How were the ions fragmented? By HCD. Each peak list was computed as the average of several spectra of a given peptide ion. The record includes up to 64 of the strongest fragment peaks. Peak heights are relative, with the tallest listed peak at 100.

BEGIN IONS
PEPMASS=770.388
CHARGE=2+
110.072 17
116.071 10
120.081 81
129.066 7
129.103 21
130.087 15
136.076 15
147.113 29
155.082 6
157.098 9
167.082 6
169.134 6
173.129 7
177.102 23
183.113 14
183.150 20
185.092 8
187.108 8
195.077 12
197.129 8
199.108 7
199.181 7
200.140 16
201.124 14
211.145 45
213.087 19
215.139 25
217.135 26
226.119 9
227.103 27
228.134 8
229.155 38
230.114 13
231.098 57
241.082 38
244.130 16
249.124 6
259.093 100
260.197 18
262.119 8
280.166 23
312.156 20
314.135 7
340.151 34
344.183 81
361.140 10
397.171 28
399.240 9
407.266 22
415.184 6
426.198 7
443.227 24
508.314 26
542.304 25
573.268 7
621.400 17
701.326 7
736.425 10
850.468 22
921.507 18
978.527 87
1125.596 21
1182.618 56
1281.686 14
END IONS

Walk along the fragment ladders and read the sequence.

Precursor record: m/z 770.388 | charge 2+ | neutral mass 1538.761 Da.

y-ion ladder, read starting at the C-terminus, from H2O plus a proton (19.018):
y1 147.113: +128.095 = K
y2 260.197: +113.084 = L/I
y3 407.266: +147.069 = F
y4 508.314: +101.048 = T
y5 621.400: +113.086 = L/I
y6 736.425: +115.025 = D
y7 850.468: +114.043 = N
y8 921.507: +71.039 = A
y9 978.527: +57.020 = G
y10 1125.596: +147.069 = F
y11 1182.618: +57.022 = G
y12 1281.686: +99.068 = V
Going from the last y ion to the whole peptide (MH+): 258.08 = maybe E + E

With a proton (1.007) as the starting point, the b ladder from the N-terminus reads:
b2 259.093: +258.086 = maybe E + E
b? 415.184: +156.091 = a gap that fits R, or G + V (order open)

Combined: [258.086 Da]VGFGANDLTFLK. These steps give only the mass of each gap. Mass does not tell L from I, so L stands for either.

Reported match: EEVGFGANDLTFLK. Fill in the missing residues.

EE weighs 258.085, for the gap of 258.086.
Total: 1538.762 Da calculated, 1538.761 Da from the precursor.

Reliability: 0.99
Peak identities:
immonium F 120.081
internal GA 129.066
y1-H2O 129.103
y1-NH3 130.087
y1 147.113
internal VG 157.098
internal LT-H2O 197.129
internal LT 215.139
a2 231.098
b2-H2O 241.082
internal TF 249.124
b2 259.093
y2 260.197
internal GFG 262.119
b3-H2O 340.151
b4-H2O 397.171
y3 407.266
b4 415.184
y4 508.314
y5 621.400
y6 736.425
y7 850.468
y8 921.507
y9 978.527
y10 1125.596
y11 1182.618
y12 1281.686